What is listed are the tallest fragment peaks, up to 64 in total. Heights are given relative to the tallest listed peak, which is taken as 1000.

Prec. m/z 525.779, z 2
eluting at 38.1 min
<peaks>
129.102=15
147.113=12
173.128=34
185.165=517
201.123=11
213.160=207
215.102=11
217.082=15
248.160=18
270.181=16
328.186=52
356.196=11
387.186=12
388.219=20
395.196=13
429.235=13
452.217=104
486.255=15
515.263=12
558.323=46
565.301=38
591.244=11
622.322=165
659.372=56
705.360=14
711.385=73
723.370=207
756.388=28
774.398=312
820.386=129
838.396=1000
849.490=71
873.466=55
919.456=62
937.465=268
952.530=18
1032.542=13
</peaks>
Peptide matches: {"IVDTGIGM[+15.9949]TK": "about even", "LVDTGIGM[+15.9949]TK": "about even"}
I/L variants: identical fragment masses.
Neutral mass: 1049.543 Da
Assignments, assuming the first: 129.10 is y1-H2O, 147.11 is y1, 185.17 is a2, 213.16 is b2, 215.10 is internal VD, 217.08 is internal DT, 248.16 is y2, 328.19 is b3, 387.19 is internal DTGI, 388.22 is y4-CH4SO, 395.20 is y3, 429.24 is b4, 452.22 is y4, 486.26 is b5, 558.32 is y6-CH4SO, 565.30 is y5, 622.32 is y6, 659.37 is y7-CH4SO, 705.36 is y7-H2O, 723.37 is y7, 774.40 is y8-CH4SO, 820.39 is y8-H2O, 838.40 is y8, 873.47 is y9-CH4SO, 919.46 is y9-H2O, 937.47 is y9

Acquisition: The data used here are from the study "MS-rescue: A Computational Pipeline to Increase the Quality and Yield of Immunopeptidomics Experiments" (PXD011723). Organism(s): Homo sapiens. Immunopeptidomics of the Jurkat T-cell leukemia line, in which HLA class I peptides were isolated after cell lysis with different detergents at concentrations above or below their critical micelle concentration. The data serve to test a computational pipeline that refines peptide-spectrum assignment using the HLA allele binding specificities of the cell line. Sample conditions: strain: Jurkat; material: cells; health: T-cell acute lymphoblastic leukemia; treatment: lysis with sodium deoxycholate; dose: 0.25% (w/v); extract: HLA class I immunoprecipitation (W6/32); fraction: pooled even fractions. There was no protease digestion in this experiment. Acquisition instrument: Orbitrap Fusion Lumos.